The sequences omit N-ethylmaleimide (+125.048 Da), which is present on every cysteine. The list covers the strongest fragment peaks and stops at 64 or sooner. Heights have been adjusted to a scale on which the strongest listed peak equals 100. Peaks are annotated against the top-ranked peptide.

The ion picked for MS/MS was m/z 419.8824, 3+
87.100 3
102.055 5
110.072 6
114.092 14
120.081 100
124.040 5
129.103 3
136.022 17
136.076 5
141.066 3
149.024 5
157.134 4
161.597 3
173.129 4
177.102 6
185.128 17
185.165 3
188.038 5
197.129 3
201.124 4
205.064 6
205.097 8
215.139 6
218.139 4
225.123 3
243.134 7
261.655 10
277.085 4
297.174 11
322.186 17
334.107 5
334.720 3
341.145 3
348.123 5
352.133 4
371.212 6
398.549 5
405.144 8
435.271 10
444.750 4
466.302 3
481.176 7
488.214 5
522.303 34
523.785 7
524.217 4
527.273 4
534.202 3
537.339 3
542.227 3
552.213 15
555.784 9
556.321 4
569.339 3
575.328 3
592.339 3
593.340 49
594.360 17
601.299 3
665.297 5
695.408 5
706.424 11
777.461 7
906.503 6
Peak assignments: Imm-E (102.06) | Imm-H (110.07) | Imm-F (120.08) | y2^2+ (161.60) | int. SL-28 (173.13) | a2 (177.10) | y1 (185.13) | int. SL (201.12) | int. GM(+15.99) (205.06) | b2 (205.10) | y3^2+ (218.14) | y4^2+ (261.66) | int. M(+15.99)E (277.09) | y5^2+ (297.17) | y2 (322.19) | int. GM(+15.99)E (334.11) | int. M(+15.99)EA (348.12) | b3 (352.13) | parent-64^3+ (398.55) | int. GM(+15.99)EA (405.14) | y3 (435.27) | y8-18^2+ (444.75) | b4 (481.18) | b5-64 (488.21) | y4 (522.30) | y10-64^2+ (523.79) | a5 (524.22) | y9^2+ (527.27) | b5-18 (534.20) | b5 (552.21) | y10^2+ (555.78) | y5-18 (575.33) | y5 (593.34) | b6-64 (601.30) | b6 (665.30) | y6 (706.42) | y7 (777.46) | y8 (906.50)
Suggested sequence: FGM(+15.99)EAIASLHR(+10.01), probability 0.99
Chemical formula: C48[13C]6H86N12[15N]4O16S
Calculated mass: 1256.6211 Da
Error: +3.4 ppm
Share of listed intensity explained: 75%
Precursor neutral mass: 1256.625 Da

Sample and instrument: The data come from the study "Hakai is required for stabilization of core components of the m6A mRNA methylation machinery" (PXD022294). Species sampled: Drosophila melanogaster. Conditions of this sample: strain: S2R+; material: cells; silac mix: Hakai knockdown (heavy) vs lacZ control knockdown (light), forward. The peptides come from proteins digested with trypsin. Acquired on Q Exactive Plus with HCD.